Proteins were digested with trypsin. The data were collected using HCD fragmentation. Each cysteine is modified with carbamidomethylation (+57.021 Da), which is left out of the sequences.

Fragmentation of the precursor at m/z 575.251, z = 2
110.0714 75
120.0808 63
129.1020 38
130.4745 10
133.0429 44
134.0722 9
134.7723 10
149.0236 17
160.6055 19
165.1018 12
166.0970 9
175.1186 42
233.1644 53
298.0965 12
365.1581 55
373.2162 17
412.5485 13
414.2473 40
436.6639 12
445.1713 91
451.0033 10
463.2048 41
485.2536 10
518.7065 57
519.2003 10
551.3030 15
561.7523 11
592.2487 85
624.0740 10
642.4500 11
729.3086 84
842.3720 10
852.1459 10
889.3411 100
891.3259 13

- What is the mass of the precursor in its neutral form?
  Using (m/z − 1.00728) × 2, the mass is 1148.487 Da.

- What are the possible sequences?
  LFCHECQR
ID confidence: very strong, 99%

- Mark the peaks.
  m/z 110.0714: H immonium
m/z 120.0808: F immonium
m/z 133.0429: C(cam) immonium
m/z 175.1186: y1
m/z 233.1644: a2
m/z 298.0965: internal-CH
m/z 365.1581: y5^2
m/z 436.6639: y6-17^2
m/z 445.1713: y6^2
m/z 463.2048: y3
m/z 518.7065: y7^2
m/z 592.2487: y4
m/z 729.3086: y5
m/z 889.3411: y6